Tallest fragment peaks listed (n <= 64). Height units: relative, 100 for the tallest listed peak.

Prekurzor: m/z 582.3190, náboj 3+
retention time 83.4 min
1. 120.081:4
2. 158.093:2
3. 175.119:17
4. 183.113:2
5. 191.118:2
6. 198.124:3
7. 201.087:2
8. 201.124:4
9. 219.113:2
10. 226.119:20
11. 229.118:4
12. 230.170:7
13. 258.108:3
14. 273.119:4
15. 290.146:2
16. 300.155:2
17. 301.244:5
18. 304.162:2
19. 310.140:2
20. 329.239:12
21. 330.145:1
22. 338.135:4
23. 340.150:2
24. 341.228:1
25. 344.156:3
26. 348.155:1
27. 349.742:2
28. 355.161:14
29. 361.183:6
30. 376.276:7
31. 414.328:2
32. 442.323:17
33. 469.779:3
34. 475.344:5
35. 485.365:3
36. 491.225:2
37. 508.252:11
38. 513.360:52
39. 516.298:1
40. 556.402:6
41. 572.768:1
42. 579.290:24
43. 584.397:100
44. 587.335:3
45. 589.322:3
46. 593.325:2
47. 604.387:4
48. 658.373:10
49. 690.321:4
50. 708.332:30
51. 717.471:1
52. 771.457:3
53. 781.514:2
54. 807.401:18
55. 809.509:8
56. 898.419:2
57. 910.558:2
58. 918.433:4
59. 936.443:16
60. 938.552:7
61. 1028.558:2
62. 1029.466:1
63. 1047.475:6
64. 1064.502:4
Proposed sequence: [TMT6plex]-VIAAPQEVEAFADR (prob. 99%)
PTMs: a TMT 6/10/11-plex tag on the N-terminus; Molecular formula: C75[13C]4H126N19[15N]O24; Calculated mass: 1743.9358 Da; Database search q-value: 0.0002; Taxon: Drosophila melanogaster; Measured neutral mass: 1743.935 Da; Residues whose order the peaks leave open: none
Identified fragments:
b4	584.397
b3	513.360
y6	708.332
y5	579.290
PQ internal	226.119
y7	807.401
y1	175.119
b2	442.323
y8	936.443
PQE internal	355.161
b1	329.239
y4	508.252
b6	809.509
b7	938.552
cleaved tag	230.170
y9-17	1047.475
a4	556.402
y3	361.183
a1	301.244
y6-18	690.321
y9	1064.502
EV-28 internal	201.124
y8-18	918.433
Imm-F	120.081
y2-17	273.119
EV internal	229.118
y3-17	344.156
QE internal	258.108
PQ-28 internal	198.124
a3	485.365
y2	290.146
y4-17	491.225
y1-17	158.093
a2	414.328
AF internal	219.113
VEA internal	300.155
EA internal	201.087
a6	781.514
a7	910.558
AF-28 internal	191.118
EAF-18 internal	330.145
EAF internal	348.155
y10-17^2+	572.768

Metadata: Species of origin: Drosophila melanogaster. Sample conditions: run type: fraction series; strain: w1118; material: thorax (skeletal muscle), male; mixed conditions: age 1 week and 8 weeks; fraction: 15. For digestion, trypsin was used. Measured on Orbitrap Fusion (HCD).